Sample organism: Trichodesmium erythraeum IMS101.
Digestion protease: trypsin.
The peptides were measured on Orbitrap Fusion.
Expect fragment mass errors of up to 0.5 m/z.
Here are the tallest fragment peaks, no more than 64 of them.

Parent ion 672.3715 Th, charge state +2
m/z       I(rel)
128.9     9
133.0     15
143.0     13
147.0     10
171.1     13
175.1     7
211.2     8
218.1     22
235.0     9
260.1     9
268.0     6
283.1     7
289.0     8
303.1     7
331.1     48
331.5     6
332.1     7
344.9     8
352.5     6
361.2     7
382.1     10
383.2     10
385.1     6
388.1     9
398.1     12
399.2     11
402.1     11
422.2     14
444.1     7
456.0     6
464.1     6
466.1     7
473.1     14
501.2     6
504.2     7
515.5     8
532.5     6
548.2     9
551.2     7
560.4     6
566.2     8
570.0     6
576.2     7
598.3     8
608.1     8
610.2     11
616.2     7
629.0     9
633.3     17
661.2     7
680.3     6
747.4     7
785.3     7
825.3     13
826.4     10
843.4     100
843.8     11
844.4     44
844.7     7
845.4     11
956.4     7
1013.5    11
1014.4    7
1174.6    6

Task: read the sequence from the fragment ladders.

The 2+ precursor ion, m/z 672.3715, has neutral mass 1342.728 Da.

Series: y; read from: C-terminus; start: water plus a proton (19.018):
y1 147.0: +128.0 = K/Q
y2 260.1: +113.1 = L/I
y3 361.2: +101.1 = T
y5 576.2: +215.0 = a gap that may be K/Q + S, or N + T (this step gives no order)
y6 633.3: +57.1 = G
y8 843.4: +210.1 = a gap that may be L/I + P (this step gives no order)
y9 956.4: +113.0 = L/I
y10 1013.5: +57.1 = G
Gap between the last y ion and the whole peptide (MH+): 330.2 = residues not identified by this step

b ladder, read from the N-terminal end, beginning with a proton (1.007):
b2 171.1: +170.1 = a gap that may be A + V, or G + L/I (this step gives no order)
b3 331.1: +160.0 = C(+57.02)
b4 388.1: +57.0 = G
b5 501.2: +113.1 = L/I
b6 598.3: +97.1 = P

b 598.3 plus y 633.3 differs from the neutral mass plus two protons by 113.1 = L/I

These singly charged ions give only part of the sequence: [gap 170.1]C[Carbamidomethyl]GLPLG[gap 215.0]TL(K/Q). Read L as L or I.

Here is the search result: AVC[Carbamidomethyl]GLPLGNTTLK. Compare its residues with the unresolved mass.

170.1 Da is AV, whose residues add up to 170.106.
215.0 Da is NT, whose residues add up to 215.091.
The whole peptide comes to 1342.728 Da, against 1342.728 measured.

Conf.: 99%
Peak labels: 143.0 is a2+; 147.0 is y1+; 171.1 is b2+; 260.1 is y2+; 303.1 is a3+; 331.1 is b3+; 361.2 is y3+; 388.1 is b4+; 422.2 is y8++; 501.2 is b5+; 576.2 is y5+; 598.3 is b6+; 616.2 is y6-NH3+; 633.3 is y6+; 825.3 is y8-H2O+; 843.4 is y8+; 956.4 is y9+; 1013.5 is y10+; 1014.4 is y10+ isotope